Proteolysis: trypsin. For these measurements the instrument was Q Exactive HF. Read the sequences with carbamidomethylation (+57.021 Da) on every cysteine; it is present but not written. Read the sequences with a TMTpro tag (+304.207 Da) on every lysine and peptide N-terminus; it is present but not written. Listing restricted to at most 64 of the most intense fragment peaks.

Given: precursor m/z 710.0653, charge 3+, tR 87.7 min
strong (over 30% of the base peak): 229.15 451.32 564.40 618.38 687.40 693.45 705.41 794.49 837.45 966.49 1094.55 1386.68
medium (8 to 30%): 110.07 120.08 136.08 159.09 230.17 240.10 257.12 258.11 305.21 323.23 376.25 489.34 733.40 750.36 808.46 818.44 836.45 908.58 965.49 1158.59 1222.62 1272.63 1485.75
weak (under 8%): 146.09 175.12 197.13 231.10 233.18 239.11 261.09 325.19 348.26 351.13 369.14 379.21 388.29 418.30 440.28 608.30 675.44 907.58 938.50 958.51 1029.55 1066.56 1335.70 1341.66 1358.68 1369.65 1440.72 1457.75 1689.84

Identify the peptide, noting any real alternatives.
AIESMEQQLTELK - 0.99

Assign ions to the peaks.
231.10 [int TE]; 240.10 [int EQ-H2O]; 257.12 [int QQ]; 258.11 [int EQ]; 261.09 [int ME]; 305.21 [cleaved tag]; 348.26 [a(1)]; 376.25 [b(1)]; 451.32 [y(1)]; 489.34 [b(2)]; 564.40 [y(2)]; 618.38 [b(3)]; 675.44 [y(3)-H2O]; 687.40 [b(4)-H2O]; 693.45 [y(3)]; 705.41 [b(4)]; 794.49 [y(4)]; 808.46 [a(5)]; 818.44 [b(5)-H2O]; 836.45 [b(5)]; 907.58 [y(5)]; 965.49 [b(6)]

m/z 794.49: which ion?
The m/z 794.49 peak is y(4), meaning the last 4 residues (TELK), charge 1+.

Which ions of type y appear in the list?
y1, y2, y3, y4 and y5.

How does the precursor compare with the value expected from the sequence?
Calculation gives m/z 710.0654, hence an error of -0.1 ppm.

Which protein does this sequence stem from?
Nucleoprotein TPR (Tpr, F1MA98), residues 1025 to 1037.